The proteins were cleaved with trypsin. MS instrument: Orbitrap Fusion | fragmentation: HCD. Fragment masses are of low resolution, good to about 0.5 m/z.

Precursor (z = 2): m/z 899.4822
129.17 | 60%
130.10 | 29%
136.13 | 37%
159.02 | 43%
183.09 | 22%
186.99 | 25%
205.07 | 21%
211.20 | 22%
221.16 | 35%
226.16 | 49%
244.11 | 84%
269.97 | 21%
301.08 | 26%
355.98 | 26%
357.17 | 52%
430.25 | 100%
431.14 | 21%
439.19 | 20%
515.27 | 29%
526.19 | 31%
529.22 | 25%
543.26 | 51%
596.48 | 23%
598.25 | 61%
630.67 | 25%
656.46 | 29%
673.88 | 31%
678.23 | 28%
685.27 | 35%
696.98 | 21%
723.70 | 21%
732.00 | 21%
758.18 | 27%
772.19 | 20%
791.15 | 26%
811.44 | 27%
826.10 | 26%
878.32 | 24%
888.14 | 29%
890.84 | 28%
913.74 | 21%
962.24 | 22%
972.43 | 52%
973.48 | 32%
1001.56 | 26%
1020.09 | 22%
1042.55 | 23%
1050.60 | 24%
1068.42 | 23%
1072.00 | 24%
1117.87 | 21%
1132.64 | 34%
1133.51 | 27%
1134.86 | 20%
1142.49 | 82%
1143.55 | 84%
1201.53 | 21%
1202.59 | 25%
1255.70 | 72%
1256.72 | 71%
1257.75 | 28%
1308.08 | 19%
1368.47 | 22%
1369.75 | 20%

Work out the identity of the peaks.
  244.11 y2
  598.25 y5
  685.27 y6
  772.19 y7
  972.43 y9
  1142.49 y11
  1255.70 y12
  1368.47 y13
  186.99 b2
  301.08 b3
  430.25 b4
  543.26 b5
  656.46 b6
  129.17 y1-18
  226.16 y2-18
  1068.42 y10-17
  526.19 b5-17
  159.02 a2
  515.27 a5
  431.14 b4 iso1
  973.48 y9 iso1
  1256.72 y12 iso1

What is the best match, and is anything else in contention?
SVNEILGLAESSPKEPK (99%)

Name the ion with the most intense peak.
The identity of the m/z 430.25 peak is b4: the first 4 residues (SVNE), charge 1+.

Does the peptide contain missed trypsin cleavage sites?
Yes; the enzyme missed 1, after K14.

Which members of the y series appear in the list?
y2, y5, y6, y7, y9, y11, y12 and y13.

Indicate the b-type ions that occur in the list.
b2, b3, b4, b5 and b6.